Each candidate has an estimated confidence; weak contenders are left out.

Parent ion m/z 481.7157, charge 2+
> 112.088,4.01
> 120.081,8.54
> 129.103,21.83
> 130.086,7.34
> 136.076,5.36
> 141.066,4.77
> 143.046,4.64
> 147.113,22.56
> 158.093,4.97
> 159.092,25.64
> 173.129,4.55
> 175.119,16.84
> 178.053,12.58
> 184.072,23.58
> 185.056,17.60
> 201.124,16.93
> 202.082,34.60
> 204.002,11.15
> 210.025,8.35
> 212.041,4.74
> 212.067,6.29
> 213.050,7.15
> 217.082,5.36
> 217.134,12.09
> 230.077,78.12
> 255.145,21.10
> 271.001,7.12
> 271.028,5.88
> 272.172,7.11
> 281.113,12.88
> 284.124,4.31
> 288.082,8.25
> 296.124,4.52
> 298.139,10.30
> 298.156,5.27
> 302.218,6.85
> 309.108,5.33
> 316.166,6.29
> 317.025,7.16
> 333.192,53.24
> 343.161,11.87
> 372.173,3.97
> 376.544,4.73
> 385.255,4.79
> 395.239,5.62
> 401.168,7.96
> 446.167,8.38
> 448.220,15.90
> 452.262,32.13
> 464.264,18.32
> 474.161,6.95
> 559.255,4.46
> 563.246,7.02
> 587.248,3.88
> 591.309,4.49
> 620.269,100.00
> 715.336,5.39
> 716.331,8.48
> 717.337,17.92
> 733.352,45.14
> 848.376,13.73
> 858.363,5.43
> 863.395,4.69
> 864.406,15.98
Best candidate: NDIGDDWK, 99%
Mods: none
Calculated monoisotopic mass: 961.4141 Da
Intensity explained: 55%
Cleavages seen: 7 of 7
Taxon: Gallus gallus
Observed mass: 961.417 Da
Residues whose order the peaks leave open: none
Peak labels:
y1+ +K 147.113
y2+ +W 333.192
y3+ +D 448.220
y4+ +D 563.246
y5+ +G 620.269
y6+ +I 733.352
y7+ +D 848.376
b2+ +ND 230.077
b3+ +I 343.161
y1-H2O+ 129.103
y1-NH3+ 130.086
y2-NH3+ 316.166
y6-H2O+ 715.336
y6-NH3+ 716.331
b2-H2O+ 212.067
b2-NH3+ 213.050
a2+ 202.082
internal GDD 288.082
internal DIGD 401.168
internal GDDW 474.161
W immonium 159.092

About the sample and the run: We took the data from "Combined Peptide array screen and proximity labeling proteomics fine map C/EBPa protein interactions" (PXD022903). Sampled organism(s): Homo sapiens. NB4 cells grown with 1 mM biotin and doxycycline for 24 h, RIPA lysis, neutravidin-agarose pulldown, LysC/trypsin digestion, C18 stage tips; Easy-nLC1200, 2 h C18 gradient, Q Exactive HF-X, DDA top20, label-free quantification. The peptides come from proteins digested with trypsin. Fragmentation type: HCD.